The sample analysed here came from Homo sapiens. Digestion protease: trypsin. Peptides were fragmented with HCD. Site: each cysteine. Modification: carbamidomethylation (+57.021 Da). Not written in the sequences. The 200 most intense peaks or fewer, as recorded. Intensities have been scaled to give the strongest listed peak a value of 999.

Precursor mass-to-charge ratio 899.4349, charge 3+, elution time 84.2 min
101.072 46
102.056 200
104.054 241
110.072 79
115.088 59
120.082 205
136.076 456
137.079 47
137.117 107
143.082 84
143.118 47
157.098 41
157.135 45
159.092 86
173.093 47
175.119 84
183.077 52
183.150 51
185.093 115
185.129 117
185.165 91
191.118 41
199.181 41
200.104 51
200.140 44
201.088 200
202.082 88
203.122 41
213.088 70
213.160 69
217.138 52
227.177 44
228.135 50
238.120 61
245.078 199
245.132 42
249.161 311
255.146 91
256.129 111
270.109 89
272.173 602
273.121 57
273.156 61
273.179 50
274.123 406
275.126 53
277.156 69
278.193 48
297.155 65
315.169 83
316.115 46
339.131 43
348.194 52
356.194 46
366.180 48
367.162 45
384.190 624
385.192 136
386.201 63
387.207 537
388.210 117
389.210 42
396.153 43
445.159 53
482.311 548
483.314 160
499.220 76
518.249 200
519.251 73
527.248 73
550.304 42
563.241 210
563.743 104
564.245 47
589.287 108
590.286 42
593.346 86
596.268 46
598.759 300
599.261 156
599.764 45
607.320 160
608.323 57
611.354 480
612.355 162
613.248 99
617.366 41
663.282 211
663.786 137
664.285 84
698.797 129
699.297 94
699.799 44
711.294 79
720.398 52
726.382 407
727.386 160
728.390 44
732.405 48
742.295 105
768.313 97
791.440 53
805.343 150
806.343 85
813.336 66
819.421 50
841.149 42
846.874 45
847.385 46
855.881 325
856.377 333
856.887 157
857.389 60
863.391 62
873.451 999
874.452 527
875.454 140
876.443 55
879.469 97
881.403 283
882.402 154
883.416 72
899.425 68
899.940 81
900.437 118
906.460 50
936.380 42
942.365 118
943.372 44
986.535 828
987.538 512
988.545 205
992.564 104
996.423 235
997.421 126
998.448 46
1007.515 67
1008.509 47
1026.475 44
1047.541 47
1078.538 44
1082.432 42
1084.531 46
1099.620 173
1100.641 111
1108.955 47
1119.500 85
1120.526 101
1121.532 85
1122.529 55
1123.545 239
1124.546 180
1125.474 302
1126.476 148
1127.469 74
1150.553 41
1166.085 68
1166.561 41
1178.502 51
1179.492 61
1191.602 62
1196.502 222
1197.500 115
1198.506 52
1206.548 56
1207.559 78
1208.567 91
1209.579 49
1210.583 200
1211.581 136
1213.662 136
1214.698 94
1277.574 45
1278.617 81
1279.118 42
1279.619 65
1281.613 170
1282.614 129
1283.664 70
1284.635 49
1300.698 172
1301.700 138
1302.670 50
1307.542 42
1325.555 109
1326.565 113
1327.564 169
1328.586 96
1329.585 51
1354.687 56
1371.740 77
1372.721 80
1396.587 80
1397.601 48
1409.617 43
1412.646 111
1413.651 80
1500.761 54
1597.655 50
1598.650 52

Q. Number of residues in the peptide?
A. A total of 25 residues.

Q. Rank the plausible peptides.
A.
#1 SPAQPDDGIDEAEASNLLFDEPIPR (very strong)

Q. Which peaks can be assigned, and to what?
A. 101.072 (immonium Q); 102.056 (immonium E); 120.082 (immonium F); 157.098 (a2+); 173.093 (int EA-CO); 175.119 (y1+); 183.077 (int EA-H2O); 185.093 (b2+); 199.181 (int LL-CO); 200.104 (int AQ); 201.088 (int EA); 202.082 (int SN); 213.088 (int PD); 227.177 (int LL); 228.135 (a3+); 238.120 (b3-H2O+); 245.078 (int DE); 255.146 (y2-NH3+); 256.129 (b3+); 272.173 (y2+); 273.121 (int ASN); 273.179 (y2+ 13C); 297.155 (int PAQ); 315.169 (int SNL); 316.115 (int DEA); 356.194 (a4+); 366.180 (b4-H2O+); 367.162 (b4-NH3+); 384.190 (b4+); 385.192 (b4+ 13C); 445.159 (int DEAE); 482.311 (y4+); 483.314 (y4+ 13C); 593.346 (y5-H2O+); 596.268 (b6+); 611.354 (y5+); 612.355 (y5+ 13C); 613.248 (int PDDGID); 711.294 (b7+); 726.382 (y6+); 727.386 (y6+ 13C); 728.390 (y6+ 13C2); 768.313 (b8+); 863.391 (b9-H2O+); 873.451 (y7+); 874.452 (y7+ 13C); 875.454 (y7+ 13C2); 881.403 (b9+); 882.402 (b9+ 13C); 986.535 (y8+); 987.538 (y8+ 13C); 988.545 (y8+ 13C2); 996.423 (b10+); 997.421 (b10+ 13C); 1099.620 (y9+); 1125.474 (b11+); 1126.476 (b11+ 13C); 1127.469 (b11+ 13C2); 1178.502 (b12-H2O+); 1179.492 (b12-NH3+); 1196.502 (b12+); 1197.500 (b12+ 13C); 1198.506 (b12+ 13C2); 1213.662 (y10+); 1283.664 (y11-NH3+); 1300.698 (y11+); 1301.700 (y11+ 13C); 1307.542 (b13-H2O+); 1325.555 (b13+); 1326.565 (b13+ 13C); 1327.564 (b13+ 13C2); 1371.740 (y12+); 1396.587 (b14+); 1397.601 (b14+ 13C); 1597.655 (b16+); 1598.650 (b16+ 13C)

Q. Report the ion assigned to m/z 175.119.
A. m/z 175.119 is due to y1+, that is, the last residue (R), charge 1+.

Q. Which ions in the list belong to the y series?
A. y1, y2, y4, y5, y6, y7, y8, y9, y10, y11 and y12.